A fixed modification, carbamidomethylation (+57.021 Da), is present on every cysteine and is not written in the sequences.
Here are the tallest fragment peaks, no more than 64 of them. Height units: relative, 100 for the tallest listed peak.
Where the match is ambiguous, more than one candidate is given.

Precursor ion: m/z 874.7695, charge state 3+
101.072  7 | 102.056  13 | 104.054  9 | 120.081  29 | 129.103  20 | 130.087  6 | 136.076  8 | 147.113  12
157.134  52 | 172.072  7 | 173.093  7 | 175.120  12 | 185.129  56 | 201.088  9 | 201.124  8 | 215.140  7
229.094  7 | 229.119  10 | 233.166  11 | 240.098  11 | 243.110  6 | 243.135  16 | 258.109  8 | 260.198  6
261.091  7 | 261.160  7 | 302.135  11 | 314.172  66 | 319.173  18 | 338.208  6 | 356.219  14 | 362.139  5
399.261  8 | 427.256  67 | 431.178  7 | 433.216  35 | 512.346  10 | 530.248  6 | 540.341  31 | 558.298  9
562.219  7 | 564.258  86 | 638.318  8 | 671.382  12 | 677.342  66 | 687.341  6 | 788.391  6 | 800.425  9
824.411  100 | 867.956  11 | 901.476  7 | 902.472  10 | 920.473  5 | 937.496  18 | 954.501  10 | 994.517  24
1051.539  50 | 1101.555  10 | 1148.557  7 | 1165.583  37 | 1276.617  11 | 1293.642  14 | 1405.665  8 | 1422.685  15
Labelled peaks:
m/z 175.120: y1 +R
m/z 319.173: y3 +GS
m/z 433.216: y4 +N
m/z 564.258: y5 +M
m/z 677.342: y6 +I
m/z 824.411: y7 +F
m/z 937.496: y8 +L
m/z 994.517: y9 +G
m/z 1051.539: y10 +G
m/z 1165.583: y11 +N
m/z 1293.642: y12 +Q
m/z 1422.685: y13 +E
m/z 185.129: b2 +AI
m/z 314.172: b3 +E
m/z 427.256: b4 +L
m/z 540.341: b5 +L
m/z 671.382: b6 +M
m/z 800.425: b7 +E
m/z 901.476: b8 +T
m/z 1101.555: b10 +AE
m/z 920.473: y8-NH3
m/z 1148.557: y11-NH3
m/z 1276.617: y12-NH3
m/z 638.318: y12-H2O++
m/z 1405.665: y13-NH3
m/z 954.501: b9-H2O
m/z 157.134: a2
m/z 399.261: a4
m/z 512.346: a5
m/z 172.072: internal NG
m/z 173.093: internal TA
m/z 201.088: internal AE
m/z 201.124: internal EV-CO
m/z 215.140: internal IE-CO
m/z 229.094: internal NGG
m/z 229.119: internal EV
m/z 233.166: internal LF-CO
m/z 240.098: internal EQ-H2O
m/z 243.110: internal QN
m/z 243.135: internal IE
m/z 258.109: internal EQ
m/z 261.091: internal ME
m/z 261.160: internal LF
m/z 302.135: internal ETA
m/z 338.208: internal IEL-H2O
m/z 356.219: internal IEL
m/z 362.139: internal MET
m/z 431.178: internal ETAE
m/z 101.072: Q immonium
m/z 102.056: E immonium
m/z 104.054: M immonium
m/z 120.081: F immonium
Suggested sequence: AIELLMETAEVEQNGGLFIMNGSR, almost certain
PTMs: none
Precursor error: +1.4 ppm
Intensity explained: 91%
Bond coverage: 20 of 23
From protein: Phosphorylated adapter RNA export protein (PHAX, Q9H814)
Position in protein: 258-281

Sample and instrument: The origin of the sample is Homo sapiens. Experimental condition: material: bladder tissue; method: LC-MS/MS, Q Exactive HF. Proteins were cut into peptides with trypsin. Ion dissociation was performed by HCD.